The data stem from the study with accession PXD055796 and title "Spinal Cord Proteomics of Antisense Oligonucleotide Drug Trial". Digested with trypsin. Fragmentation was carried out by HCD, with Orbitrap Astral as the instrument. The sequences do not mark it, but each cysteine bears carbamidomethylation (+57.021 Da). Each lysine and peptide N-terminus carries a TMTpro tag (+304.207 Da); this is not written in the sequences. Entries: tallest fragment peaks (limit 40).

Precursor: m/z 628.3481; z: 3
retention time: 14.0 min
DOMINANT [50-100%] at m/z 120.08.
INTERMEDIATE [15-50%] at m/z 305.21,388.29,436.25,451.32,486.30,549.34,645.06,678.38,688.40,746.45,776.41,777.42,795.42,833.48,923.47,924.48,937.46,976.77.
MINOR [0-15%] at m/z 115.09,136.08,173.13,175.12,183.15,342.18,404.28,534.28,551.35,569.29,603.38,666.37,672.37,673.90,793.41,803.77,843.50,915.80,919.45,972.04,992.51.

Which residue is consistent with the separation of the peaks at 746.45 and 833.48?
With a residue mass of 87.03, serine (S) matches the gap of 87.03.

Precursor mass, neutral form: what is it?
Multiplying (m/z − 1.00728) by 3 gives a neutral mass of 1882.022 Da.

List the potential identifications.
MIEN(deam)GSLSFLPTLR [very high, 99%]

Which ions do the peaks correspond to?
imm(F) = 120.08, y_7 = 833.48, y_4 = 486.30, intact tag = 305.21, b_3 = 678.38, y_6 = 746.45, b_1 = 436.25, b_2 = 549.34, b_6 = 937.46, y_1 = 175.12, b_6-H2O = 919.45, b_4 = 793.41

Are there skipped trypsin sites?
No, none.